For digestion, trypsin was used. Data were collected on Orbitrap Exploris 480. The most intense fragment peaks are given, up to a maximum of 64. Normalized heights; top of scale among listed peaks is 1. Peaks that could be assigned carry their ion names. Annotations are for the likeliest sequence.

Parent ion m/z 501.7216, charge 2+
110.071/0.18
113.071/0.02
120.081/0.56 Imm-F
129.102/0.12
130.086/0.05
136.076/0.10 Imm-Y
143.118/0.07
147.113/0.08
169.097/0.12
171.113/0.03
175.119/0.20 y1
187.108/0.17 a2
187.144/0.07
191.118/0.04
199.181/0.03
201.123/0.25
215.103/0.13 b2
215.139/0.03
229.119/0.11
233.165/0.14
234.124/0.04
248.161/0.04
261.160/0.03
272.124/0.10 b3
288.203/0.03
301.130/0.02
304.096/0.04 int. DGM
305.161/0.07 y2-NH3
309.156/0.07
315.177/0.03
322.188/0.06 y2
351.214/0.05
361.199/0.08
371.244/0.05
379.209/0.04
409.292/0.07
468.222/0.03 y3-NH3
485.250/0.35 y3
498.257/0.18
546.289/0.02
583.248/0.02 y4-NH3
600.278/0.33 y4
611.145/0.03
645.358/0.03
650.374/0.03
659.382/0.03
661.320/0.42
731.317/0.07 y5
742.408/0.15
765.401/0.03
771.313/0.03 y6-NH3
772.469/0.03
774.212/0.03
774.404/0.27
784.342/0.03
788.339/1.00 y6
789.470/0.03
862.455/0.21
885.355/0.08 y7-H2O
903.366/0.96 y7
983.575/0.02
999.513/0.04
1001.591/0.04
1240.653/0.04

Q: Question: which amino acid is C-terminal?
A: Arginine, symbol R.

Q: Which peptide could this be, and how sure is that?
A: VDGMDYFR
Conf.: 99%

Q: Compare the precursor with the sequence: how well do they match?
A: The error is +1.0 ppm relative to the theoretical m/z of 501.7211.

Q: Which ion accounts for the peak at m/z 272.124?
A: The ion at m/z 272.124 is b3, corresponding to the first 3 residues (VDG), charge 1+.